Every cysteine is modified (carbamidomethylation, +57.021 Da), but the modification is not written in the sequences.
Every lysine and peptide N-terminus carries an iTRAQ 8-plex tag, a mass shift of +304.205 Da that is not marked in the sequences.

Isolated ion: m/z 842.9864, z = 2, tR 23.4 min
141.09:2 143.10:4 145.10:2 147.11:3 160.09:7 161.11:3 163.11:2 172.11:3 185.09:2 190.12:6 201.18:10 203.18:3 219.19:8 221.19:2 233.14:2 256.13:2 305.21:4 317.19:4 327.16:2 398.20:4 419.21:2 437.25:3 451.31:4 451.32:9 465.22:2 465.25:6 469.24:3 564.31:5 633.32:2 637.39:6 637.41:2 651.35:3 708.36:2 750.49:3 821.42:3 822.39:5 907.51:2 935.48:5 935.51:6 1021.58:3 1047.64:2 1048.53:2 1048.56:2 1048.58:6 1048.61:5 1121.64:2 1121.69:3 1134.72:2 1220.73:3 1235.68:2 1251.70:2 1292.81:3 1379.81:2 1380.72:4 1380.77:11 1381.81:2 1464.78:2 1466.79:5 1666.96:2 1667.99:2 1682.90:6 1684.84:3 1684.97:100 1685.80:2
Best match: CVSGNLLWK
Probability: 0.99
Close rivals: nothing close
Modified residues: only the fixed ones | Elemental formula: C62[13C]14H125N19[15N]2O19S | Calculated monoisotopic mass: 1683.9592 Da | Error: -0.5 ppm | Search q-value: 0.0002 | Observed mass: 1683.958 Da
Annotated peaks:
mz,ion
305.21,cleaved tag
437.25,a1
451.32,y1
465.25,b1
564.31,b2
637.39,y2
651.35,b3
708.36,b4
750.49,y3
822.39,b5
935.48,b6
1048.58,b7
1121.64,y7
1220.73,y8
1684.97,parent

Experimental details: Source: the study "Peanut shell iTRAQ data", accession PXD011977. The material is from Arachis hypogaea. Recorded for this sample: run type: fraction series; material: shell; extract: high-pH reversed-phase peptide fraction; itraq channels: mixed treatment conditions. The protein sample was treated with trypsin for digestion. Recorded on TripleTOF 5600.